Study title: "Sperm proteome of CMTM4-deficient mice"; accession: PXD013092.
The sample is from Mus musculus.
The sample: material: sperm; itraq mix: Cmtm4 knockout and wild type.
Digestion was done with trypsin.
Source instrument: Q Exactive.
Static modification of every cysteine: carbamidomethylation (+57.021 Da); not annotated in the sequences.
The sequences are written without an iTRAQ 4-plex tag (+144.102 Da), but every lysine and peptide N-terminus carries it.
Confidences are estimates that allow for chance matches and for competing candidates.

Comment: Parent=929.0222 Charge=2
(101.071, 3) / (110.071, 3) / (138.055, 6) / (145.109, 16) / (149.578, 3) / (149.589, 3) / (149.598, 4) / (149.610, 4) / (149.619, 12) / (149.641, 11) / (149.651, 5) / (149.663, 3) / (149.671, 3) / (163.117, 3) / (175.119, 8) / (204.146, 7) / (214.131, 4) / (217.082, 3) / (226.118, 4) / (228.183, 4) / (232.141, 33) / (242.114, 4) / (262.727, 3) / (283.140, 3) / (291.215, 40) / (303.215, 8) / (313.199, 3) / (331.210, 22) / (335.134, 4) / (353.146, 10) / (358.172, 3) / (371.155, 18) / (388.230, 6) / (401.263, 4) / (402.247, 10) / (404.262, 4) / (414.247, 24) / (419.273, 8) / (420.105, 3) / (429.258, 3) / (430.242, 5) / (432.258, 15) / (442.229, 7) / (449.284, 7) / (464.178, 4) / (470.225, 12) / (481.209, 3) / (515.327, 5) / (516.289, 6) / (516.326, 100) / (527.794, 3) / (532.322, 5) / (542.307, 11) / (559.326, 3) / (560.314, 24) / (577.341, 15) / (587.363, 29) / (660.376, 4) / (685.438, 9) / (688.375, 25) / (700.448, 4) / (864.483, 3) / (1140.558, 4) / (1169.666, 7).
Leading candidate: SVTQQPGSEVIAPQK - confident, 99%
Modifications: only the fixed ones | Mass error: +2.8 ppm | Explained intensity: 72% | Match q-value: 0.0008 | Source protein: Valine--tRNA ligase (Vars1, Q9Z1Q9) | Location: 215-229 | Species: Mus musculus
Assigned peaks:
(101.071, 3) imm. Q / (110.071, 3) ? / (138.055, 6) ? / (145.109, 16) tag ion / (149.578, 3) ? / (149.589, 3) ? / (149.598, 4) ? / (149.610, 4) ? / (149.619, 12) ? / (149.641, 11) ? / (149.651, 5) ? / (149.663, 3) ? / (149.671, 3) ? / (163.117, 3) ? / (175.119, 8) ? / (204.146, 7) a1 / (214.131, 4) ? / (217.082, 3) int. SE / (226.118, 4) int. QP / (228.183, 4) ? / (232.141, 33) b1 / (242.114, 4) int. PGS / (262.727, 3) ? / (283.140, 3) int. QPG / (291.215, 40) y1 / (303.215, 8) a2 / (313.199, 3) b2-H2O / (331.210, 22) b2 / (335.134, 4) ? / (353.146, 10) ? / (358.172, 3) int. TQQ / (371.155, 18) int. PGSE / (388.230, 6) ? / (401.263, 4) y2-H2O / (402.247, 10) y2-NH3 / (404.262, 4) a3 / (414.247, 24) b3-H2O / (419.273, 8) y2 / (420.105, 3) ? / (429.258, 3) ? / (430.242, 5) ? / (432.258, 15) b3 / (442.229, 7) ? / (449.284, 7) ? / (464.178, 4) ? / (470.225, 12) int. PGSEV / (481.209, 3) ? / (515.327, 5) ? / (516.289, 6) ? / (516.326, 100) y3 / (527.794, 3) ? / (532.322, 5) a4 / (542.307, 11) b4-H2O / (559.326, 3) ? / (560.314, 24) b4 / (577.341, 15) ? / (587.363, 29) y4 / (660.376, 4) a5 / (685.438, 9) ? / (688.375, 25) b5 / (700.448, 4) y5 / (864.483, 3) ? / (1140.558, 4) b10-NH3 / (1169.666, 7) y10.